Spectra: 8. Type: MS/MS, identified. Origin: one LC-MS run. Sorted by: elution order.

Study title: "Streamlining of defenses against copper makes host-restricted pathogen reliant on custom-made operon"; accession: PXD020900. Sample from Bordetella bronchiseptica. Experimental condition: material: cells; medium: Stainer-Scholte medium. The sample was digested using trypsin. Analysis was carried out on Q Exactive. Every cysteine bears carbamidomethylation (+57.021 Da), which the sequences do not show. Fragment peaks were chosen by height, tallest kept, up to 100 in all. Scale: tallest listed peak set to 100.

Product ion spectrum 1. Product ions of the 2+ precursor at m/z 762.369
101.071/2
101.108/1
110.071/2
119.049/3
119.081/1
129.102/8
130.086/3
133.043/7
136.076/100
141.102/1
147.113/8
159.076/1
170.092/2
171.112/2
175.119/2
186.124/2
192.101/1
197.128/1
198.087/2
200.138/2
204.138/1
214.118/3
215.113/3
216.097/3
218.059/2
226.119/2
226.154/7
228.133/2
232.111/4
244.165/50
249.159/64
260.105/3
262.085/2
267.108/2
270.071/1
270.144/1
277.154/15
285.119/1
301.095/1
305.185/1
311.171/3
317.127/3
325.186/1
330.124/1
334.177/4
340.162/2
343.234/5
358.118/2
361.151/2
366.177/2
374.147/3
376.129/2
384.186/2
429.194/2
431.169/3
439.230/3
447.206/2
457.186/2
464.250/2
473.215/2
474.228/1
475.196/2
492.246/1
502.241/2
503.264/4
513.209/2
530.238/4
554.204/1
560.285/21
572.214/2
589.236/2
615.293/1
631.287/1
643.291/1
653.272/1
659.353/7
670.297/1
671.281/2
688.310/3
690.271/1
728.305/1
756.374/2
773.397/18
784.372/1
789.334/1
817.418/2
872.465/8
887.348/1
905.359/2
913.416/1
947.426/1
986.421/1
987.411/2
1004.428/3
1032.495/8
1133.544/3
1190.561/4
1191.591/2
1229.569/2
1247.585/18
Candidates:
1. YLGGTCVNVGCVPK	0.99
Formula: C65H106N18O20S2
Bonds covered: 12 of 13
Residues the ladder does not order: Y1-L2
Assignments: 101.108: immonium K, 129.102: y(1)-H2O, 130.086: y(1)-NH3, 133.043: immonium C(cam), 136.076: immonium Y, 147.113: y(1), 159.076: GT internal, 171.112: LG internal, 186.124: VN-CO internal, 197.128: VP internal, 198.087: GGT-H2O internal, 214.118: VN internal, 216.097: GGT internal, 218.059: GC internal, 226.154: y(2)-H2O, 228.133: LGG internal, 232.111: CV-CO internal, 244.165: y(2), 249.159: a(2), 260.105: CV internal, 262.085: TC internal, 277.154: b(2), 317.127: VGC internal, 334.177: b(3), 343.234: y(3), 361.151: TCV internal, 374.147: CVN internal, 376.129: GGTC internal, 431.169: NVGC internal, 464.250: a(5), 473.215: CVNV internal, 475.196: TCVN internal, 492.246: b(5), 503.264: y(4), 560.285: y(5), 615.293: y(12)-H2O++, 659.353: y(6), 756.374: y(7)-NH3, 773.397: y(7), 872.465: y(8), 947.426: b(9)-NH3, 1032.495: y(9), 1133.544: y(10), 1190.561: y(11), 1229.569: y(12)-H2O, 1247.585: y(12)

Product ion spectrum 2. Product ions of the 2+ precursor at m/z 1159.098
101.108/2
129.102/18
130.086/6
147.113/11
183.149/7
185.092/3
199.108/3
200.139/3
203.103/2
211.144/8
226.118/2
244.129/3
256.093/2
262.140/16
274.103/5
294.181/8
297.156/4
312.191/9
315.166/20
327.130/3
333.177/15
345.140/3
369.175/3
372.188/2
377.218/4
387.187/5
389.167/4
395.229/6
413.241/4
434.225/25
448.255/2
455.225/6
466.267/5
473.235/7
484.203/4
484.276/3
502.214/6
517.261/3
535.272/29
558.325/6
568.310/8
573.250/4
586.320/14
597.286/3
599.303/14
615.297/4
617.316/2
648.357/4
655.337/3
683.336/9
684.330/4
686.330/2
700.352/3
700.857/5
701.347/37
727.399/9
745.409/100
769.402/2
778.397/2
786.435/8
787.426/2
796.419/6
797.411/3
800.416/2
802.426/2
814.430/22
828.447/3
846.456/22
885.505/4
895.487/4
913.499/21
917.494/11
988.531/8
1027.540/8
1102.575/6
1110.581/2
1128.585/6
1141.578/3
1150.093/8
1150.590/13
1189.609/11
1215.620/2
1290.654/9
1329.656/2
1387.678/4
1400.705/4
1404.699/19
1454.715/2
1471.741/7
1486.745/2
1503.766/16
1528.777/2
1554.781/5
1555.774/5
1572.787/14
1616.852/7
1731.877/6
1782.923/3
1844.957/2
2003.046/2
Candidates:
1. KADGTLDIVNTSNAATPLTTADK	0.99
Formula: C97H165N27O38
Bonds covered: 21 of 22
Residues the ladder does not order: K1-A2
Assignments: 101.108: a(1), 129.102: y(1)-H2O, 130.086: y(1)-NH3, 147.113: y(1), 183.149: PL-CO internal, 185.092: TT-H2O internal, 199.108: TP internal, 200.139: b(2), 203.103: TT internal, 211.144: PL internal, 244.129: y(2)-H2O, 256.093: DGT-H2O internal, 262.140: y(2), 274.103: DGT internal, 294.181: TPL-H2O internal, 297.156: b(3)-H2O, 312.191: TPL internal, 315.166: b(3), 333.177: y(3), 345.140: ADGT internal, 372.188: b(4), 387.187: DGTL internal, 389.167: TTAD internal, 413.241: TPLT internal, 434.225: y(4), 455.225: b(5)-H2O, 473.235: b(5), 484.276: PLTTA internal, 517.261: y(5)-H2O, 535.272: y(5), 558.325: a(6), 568.310: b(6)-H2O, 586.320: b(6), 599.303: b(12)-H2O++, 648.357: y(6), 683.336: b(7)-H2O, 700.857: b(14)++, 701.347: b(7), 727.399: y(7)-H2O, 745.409: y(7), 786.435: a(8), 796.419: b(8)-H2O, 797.411: b(8)-NH3, 800.416: y(16)-NH3++, 814.430: b(8), 828.447: y(8)-H2O, 846.456: y(8), 885.505: a(9), 895.487: b(9)-H2O, 913.499: b(9), 917.494: y(9), 988.531: y(10), 1027.540: b(10), 1102.575: y(11), 1110.581: b(11)-H2O, 1128.585: b(11), 1150.093: p-H2O++, 1150.590: p-NH3++, 1189.609: y(12), 1215.620: b(12), 1290.654: y(13), 1329.656: b(13), 1387.678: y(14)-NH3, 1400.705: b(14), 1404.699: y(14), 1454.715: b(15)-NH3, 1471.741: b(15), 1486.745: y(15)-NH3, 1503.766: y(15), 1554.781: b(16)-H2O, 1555.774: b(16)-NH3, 1572.787: b(16), 1616.852: y(16), 1731.877: y(17), 1782.923: b(18), 1844.957: y(18), 2003.046: y(20)

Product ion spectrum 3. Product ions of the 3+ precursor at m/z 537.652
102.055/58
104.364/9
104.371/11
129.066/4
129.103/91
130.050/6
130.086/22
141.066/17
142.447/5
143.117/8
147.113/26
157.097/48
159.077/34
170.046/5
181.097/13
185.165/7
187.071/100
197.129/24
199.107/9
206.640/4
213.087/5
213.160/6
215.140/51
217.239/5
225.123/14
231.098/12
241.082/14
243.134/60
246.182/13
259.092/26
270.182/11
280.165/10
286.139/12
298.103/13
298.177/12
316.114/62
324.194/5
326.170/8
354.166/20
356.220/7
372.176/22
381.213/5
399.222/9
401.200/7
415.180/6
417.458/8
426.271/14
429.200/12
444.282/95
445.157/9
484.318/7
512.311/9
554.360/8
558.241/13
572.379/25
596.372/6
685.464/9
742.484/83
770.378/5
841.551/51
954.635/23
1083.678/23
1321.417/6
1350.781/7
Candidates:
1. VGEEIEIVGIKPTVK	0.99
Formula: C73H127N17O23
Bonds covered: 12 of 14
Residues the ladder does not order: V1-G2, P12-T13
Assignments: 102.055: immonium E, 129.103: a(2), 130.086: y(1)-NH3, 147.113: y(1), 157.097: b(2), 159.077: GE-CO internal, 181.097: PT-H2O internal, 185.165: IV-CO internal, 187.071: GE internal, 199.107: PT internal, 213.160: IV internal, 215.140: EI-CO internal, 225.123: EI-H2O internal, 231.098: EE-CO internal, 241.082: EE-H2O internal, 243.134: EI internal, 246.182: y(2), 259.092: EE internal, 270.182: IVG internal, 280.165: PTV-H2O internal, 286.139: b(3), 298.103: GEE-H2O internal, 298.177: PTV internal, 316.114: GEE internal, 354.166: EEI-H2O internal, 356.220: IEI internal, 372.176: EEI internal, 399.222: EIVG internal, 415.180: b(4), 426.271: y(4)-H2O, 429.200: GEEI internal, 444.282: y(4), 572.379: y(5), 685.464: y(6), 742.484: y(7), 841.551: y(8), 954.635: y(9), 1083.678: y(10)

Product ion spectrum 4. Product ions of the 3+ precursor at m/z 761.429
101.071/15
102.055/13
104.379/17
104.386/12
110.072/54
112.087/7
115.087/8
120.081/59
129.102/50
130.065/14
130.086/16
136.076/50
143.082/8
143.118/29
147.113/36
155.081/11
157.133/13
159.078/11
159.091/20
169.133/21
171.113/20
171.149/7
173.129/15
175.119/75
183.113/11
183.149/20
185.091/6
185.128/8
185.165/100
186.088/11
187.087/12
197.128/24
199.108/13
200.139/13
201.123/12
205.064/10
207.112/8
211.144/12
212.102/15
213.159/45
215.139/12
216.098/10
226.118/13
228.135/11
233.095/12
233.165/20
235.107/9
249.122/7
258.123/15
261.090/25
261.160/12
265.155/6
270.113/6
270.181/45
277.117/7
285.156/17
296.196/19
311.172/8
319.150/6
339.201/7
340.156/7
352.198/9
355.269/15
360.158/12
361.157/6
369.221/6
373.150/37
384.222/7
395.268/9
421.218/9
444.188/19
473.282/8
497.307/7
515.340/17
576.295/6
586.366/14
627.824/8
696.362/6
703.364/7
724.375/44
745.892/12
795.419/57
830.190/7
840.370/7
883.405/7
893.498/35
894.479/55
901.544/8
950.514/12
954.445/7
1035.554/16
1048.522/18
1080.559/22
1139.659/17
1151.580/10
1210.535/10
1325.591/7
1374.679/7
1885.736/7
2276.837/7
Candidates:
1. LVGLNPVVVHGGGPQIDDALRR	0.90
Formula: C100H168N32O29
Bonds covered: 10 of 21
Residues the ladder does not order: L1-V2, P6-V7, G11-D18, A19-R21
Assignments: 101.071: immonium Q, 110.072: immonium H, 112.087: immonium R-NH3, 175.119: y(1), 185.165: a(2), 212.102: GGP internal, 213.159: b(2), 270.181: b(3), 285.156: GLN internal, 296.196: PVV internal, 311.172: NPV internal, 339.201: PQI internal, 384.222: VGLN internal, 395.268: PVVV internal, 497.307: b(5), 515.340: y(4), 627.824: y(12)++, 696.362: y(13)++, 745.892: y(14)++, 795.419: y(15)++, 893.498: y(17)++, 950.514: y(18)++, 1035.554: y(20)++, 1374.679: y(13)-NH3
Probable second peptide in the scan: AWDAWVAPGNSPPR, 2+, precursor 762.37. Ions: 258.123: b(2), 369.221: y(3), 373.150: b(3), 444.188: b(4), 724.375: y(7), 894.479: y(9), 954.445: b(9), 1080.559: y(10)

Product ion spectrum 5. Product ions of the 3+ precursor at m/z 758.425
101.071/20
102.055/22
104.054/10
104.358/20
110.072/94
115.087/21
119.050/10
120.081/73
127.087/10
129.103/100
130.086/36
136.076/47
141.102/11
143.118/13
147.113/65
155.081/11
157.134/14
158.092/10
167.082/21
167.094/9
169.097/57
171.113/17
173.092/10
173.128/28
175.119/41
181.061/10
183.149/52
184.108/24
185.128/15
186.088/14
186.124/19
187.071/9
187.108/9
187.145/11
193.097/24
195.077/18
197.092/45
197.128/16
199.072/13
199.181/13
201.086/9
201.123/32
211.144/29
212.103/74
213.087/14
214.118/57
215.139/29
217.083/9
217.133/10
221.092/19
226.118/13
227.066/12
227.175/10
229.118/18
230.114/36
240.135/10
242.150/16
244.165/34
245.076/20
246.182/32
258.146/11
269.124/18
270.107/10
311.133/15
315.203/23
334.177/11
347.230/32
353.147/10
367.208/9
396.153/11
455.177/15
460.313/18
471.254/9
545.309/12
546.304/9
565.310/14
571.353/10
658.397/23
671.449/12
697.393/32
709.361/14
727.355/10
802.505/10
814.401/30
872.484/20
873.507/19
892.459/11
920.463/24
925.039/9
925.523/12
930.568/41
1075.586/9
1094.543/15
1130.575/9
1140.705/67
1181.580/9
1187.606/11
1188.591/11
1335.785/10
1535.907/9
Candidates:
1. VNPNGSGISLGHPIGATGAIITVK	0.90
Formula: C100H169N29O31
Bonds covered: 9 of 23
Residues the ladder does not order: V1-N2, P3-N4, G5-H12, P13-I14, G15-A16, T17-I20
Assignments: 110.072: immonium H, 129.103: y(1)-H2O, 130.086: y(1)-NH3, 147.113: y(1), 186.124: a(2), 197.092: b(2)-NH3, 212.103: GAT-H2O internal, 214.118: b(2), 230.114: GAT internal, 240.135: SGI-H2O internal, 242.150: IGA internal, 246.182: y(2), 258.146: SGI internal, 269.124: PNG internal, 347.230: y(3), 460.313: y(4), 802.505: y(8), 925.039: y(20)++, 930.568: y(10), 1140.705: y(12)

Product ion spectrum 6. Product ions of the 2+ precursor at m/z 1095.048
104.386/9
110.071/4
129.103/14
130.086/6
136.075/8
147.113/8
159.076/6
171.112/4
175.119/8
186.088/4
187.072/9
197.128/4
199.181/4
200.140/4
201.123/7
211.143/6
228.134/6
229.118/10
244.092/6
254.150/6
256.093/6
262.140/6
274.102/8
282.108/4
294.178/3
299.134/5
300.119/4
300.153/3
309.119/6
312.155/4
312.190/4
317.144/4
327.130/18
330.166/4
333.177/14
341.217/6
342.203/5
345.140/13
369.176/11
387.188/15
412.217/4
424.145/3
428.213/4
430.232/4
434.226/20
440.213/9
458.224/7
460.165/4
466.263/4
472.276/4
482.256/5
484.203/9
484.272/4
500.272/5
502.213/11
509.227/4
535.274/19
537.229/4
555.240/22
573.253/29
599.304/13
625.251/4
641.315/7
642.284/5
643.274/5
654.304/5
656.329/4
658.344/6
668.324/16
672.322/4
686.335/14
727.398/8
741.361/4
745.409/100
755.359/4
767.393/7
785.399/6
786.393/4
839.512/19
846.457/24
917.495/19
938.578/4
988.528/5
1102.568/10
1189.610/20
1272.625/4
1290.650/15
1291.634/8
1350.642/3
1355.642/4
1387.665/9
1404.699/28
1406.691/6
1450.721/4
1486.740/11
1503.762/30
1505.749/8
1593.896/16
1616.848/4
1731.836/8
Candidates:
1. ADGTLDIVNTSNAATPLTTADK	0.99
Formula: C91H153N25O37
Bonds covered: 19 of 21
Residues the ladder does not order: A1-D2, P16-L17
Assignments: 129.103: y(1)-H2O, 130.086: y(1)-NH3, 147.113: y(1), 159.076: a(2), 186.088: NA internal, 187.072: b(2), 201.123: LD-CO internal, 211.143: PL internal, 229.118: LD internal, 244.092: b(3), 256.093: DGT-H2O internal, 262.140: y(2), 274.102: DGT internal, 312.155: TLD-H2O internal, 312.190: TPL internal, 317.144: a(4), 327.130: b(4)-H2O, 330.166: TLD internal, 333.177: y(3), 342.203: LDI internal, 345.140: b(4), 387.188: DGTL internal, 430.232: a(5), 434.226: y(4), 440.213: b(5)-H2O, 458.224: b(5), 535.274: y(5), 555.240: b(6)-H2O, 573.253: b(6), 599.304: PLTTAD internal, 658.344: a(7), 668.324: b(7)-H2O, 686.335: b(7), 727.398: y(7)-H2O, 745.409: y(7), 767.393: b(8)-H2O, 785.399: b(8), 846.457: y(8), 917.495: y(9), 988.528: y(10), 1102.568: y(11), 1189.610: y(12), 1290.650: y(13), 1387.665: y(14)-NH3, 1404.699: y(14), 1486.740: y(15)-NH3, 1503.762: y(15), 1616.848: y(16)

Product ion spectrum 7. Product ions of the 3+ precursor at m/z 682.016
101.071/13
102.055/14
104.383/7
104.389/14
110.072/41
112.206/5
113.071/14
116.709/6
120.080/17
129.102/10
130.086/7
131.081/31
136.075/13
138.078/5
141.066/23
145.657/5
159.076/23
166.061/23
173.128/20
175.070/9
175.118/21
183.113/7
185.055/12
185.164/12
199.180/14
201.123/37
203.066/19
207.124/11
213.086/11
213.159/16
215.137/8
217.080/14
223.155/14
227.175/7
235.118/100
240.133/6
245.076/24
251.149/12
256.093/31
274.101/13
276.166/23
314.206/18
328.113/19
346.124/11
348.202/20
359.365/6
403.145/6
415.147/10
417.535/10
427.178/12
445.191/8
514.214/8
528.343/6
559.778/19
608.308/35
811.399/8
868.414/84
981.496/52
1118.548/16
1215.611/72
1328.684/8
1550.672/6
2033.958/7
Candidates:
1. ASDETVLLPHIGSATFETR	0.99
Formula: C89H142N24O31
Bonds covered: 11 of 18
Residues the ladder does not order: A1-S2, T5-L7, S13-E17
Assignments: 102.055: immonium E, 110.072: immonium H, 120.080: immonium F, 131.081: a(2), 141.066: b(2)-H2O, 159.076: b(2), 173.128: TV-CO internal, 175.070: SD-CO internal, 175.118: y(1), 183.113: TV-H2O internal, 185.055: SD-H2O internal, 185.164: VL-CO internal, 199.180: LL-CO internal, 201.123: TV internal, 203.066: SD internal, 207.124: PH-CO internal, 213.159: VL internal, 217.080: DE-CO internal, 223.155: HI-CO internal, 227.175: LL internal, 235.118: PH internal, 245.076: DE internal, 251.149: HI internal, 256.093: b(3)-H2O, 274.101: b(3), 276.166: y(2), 314.206: TVL internal, 328.113: DET-H2O internal, 346.124: DET internal, 348.202: LPH internal, 403.145: b(4), 445.191: DETV internal, 559.778: y(10)++, 608.308: y(11)++, 811.399: y(7), 868.414: y(8), 981.496: y(9), 1118.548: y(10), 1215.611: y(11), 1328.684: y(12)

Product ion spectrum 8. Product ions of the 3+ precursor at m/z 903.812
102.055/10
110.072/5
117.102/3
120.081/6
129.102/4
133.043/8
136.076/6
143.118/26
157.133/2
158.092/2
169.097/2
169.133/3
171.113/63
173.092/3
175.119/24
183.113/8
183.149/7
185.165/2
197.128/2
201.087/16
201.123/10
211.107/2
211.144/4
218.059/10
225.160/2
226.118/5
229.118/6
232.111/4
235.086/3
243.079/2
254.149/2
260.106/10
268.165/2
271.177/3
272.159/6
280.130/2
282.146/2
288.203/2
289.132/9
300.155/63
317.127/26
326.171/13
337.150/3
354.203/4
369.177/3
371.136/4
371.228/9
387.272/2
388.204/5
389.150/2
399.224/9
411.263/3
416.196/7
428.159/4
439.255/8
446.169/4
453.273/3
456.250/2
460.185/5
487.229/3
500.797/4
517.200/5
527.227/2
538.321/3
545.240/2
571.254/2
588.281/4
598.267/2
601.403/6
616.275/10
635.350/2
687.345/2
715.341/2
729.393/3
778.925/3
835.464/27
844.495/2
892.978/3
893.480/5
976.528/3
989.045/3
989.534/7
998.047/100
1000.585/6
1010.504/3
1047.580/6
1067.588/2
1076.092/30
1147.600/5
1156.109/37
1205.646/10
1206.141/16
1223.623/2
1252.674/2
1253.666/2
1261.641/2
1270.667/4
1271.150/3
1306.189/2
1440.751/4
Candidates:
1. VAEVCGVPIDLVSTGPDRNETIVLR	0.99
Formula: C116H197N33O39S
Bonds covered: 17 of 24
Residues the ladder does not order: V1-A2, P8-I9, S13-T14, G15-D17, N19-E20, T21-I22
Assignments: 102.055: immonium E, 133.043: immonium C(cam), 143.118: a(2), 158.092: y(1)-NH3, 169.133: VP-CO internal, 171.113: b(2), 173.092: AE-CO internal, 175.119: y(1), 183.149: PI-CO internal, 197.128: VP internal, 201.087: AE internal, 201.123: EV-CO internal, 211.107: EV-H2O internal, 211.144: PI internal, 218.059: CG internal, 229.118: EV internal, 232.111: VC-CO internal, 254.149: GVP internal, 260.106: VC internal, 271.177: y(2)-NH3, 272.159: a(3), 282.146: b(3)-H2O, 288.203: y(2), 300.155: b(3), 317.127: VCG internal, 326.171: PID internal, 371.136: EVC-H2O internal, 371.228: a(4), 387.272: y(3), 389.150: EVC internal, 399.224: b(4), 416.196: VCGV internal, 439.255: PIDL internal, 446.169: EVCG internal, 460.185: AEVC internal, 500.797: y(8)++, 538.321: PIDLV internal, 588.281: a(6), 598.267: b(6)-H2O, 601.403: y(5), 616.275: b(6), 635.350: y(11)++, 687.345: a(7), 715.341: b(7), 729.393: y(13)++, 778.925: y(14)++, 835.464: y(15)++, 844.495: y(7), 892.978: y(16)++, 893.480: y(16)++ isotope, 989.045: y(18)-H2O++, 989.534: y(18)-NH3++, 998.047: y(18)++, 1000.585: y(8), 1047.580: y(19)++, 1067.588: y(20)-NH3++, 1076.092: y(20)++, 1147.600: y(21)-NH3++, 1156.109: y(21)++, 1205.646: y(22)++, 1206.141: y(22)++ isotope, 1261.641: y(23)-NH3++, 1440.751: b(14)